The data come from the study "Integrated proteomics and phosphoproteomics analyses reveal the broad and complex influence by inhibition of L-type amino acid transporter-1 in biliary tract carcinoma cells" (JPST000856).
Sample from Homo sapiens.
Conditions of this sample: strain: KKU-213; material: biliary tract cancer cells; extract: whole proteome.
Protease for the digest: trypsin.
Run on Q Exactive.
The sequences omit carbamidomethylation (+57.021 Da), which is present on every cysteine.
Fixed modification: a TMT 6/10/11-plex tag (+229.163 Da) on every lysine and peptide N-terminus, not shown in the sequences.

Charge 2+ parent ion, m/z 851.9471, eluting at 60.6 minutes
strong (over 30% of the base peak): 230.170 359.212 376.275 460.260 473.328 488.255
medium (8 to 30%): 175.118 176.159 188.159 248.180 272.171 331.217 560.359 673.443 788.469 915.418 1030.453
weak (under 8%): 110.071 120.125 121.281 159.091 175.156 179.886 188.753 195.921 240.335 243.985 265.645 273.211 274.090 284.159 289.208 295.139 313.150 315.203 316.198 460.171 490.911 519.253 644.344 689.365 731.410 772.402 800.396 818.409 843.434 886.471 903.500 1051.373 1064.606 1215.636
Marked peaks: 230.170 is tag ion | 295.139 is internal PSQ-H2O | 313.150 is internal PSQ | 331.217 is a1 | 359.212 is b1 | 376.275 is y1 | 460.260 is a2 | 473.328 is y2 | 488.255 is b2 | 560.359 is y3 | 673.443 is y4 | 772.402 is a5 | 788.469 is y5 | 800.396 is b5 | 843.434 is precursor-NH3++ | 886.471 is y6-NH3 | 903.500 is y6 | 915.418 is b6 | 1030.453 is b7 | 1215.636 is y9
Proposed sequence: EEPSQN[Deamidated]DISPK
Assignment confidence: very strong, 99%
Elemental formula: C67[13C]8H121N15[15N]2O27
Precursor error: -1.8 ppm
Explained intensity: 74%
Backbone bonds with an ion: 8 of 10
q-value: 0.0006
Protein: Nucleolar RNA helicase 2 (DDX21, Q9NR30)
Neutral mass: 1701.880 Da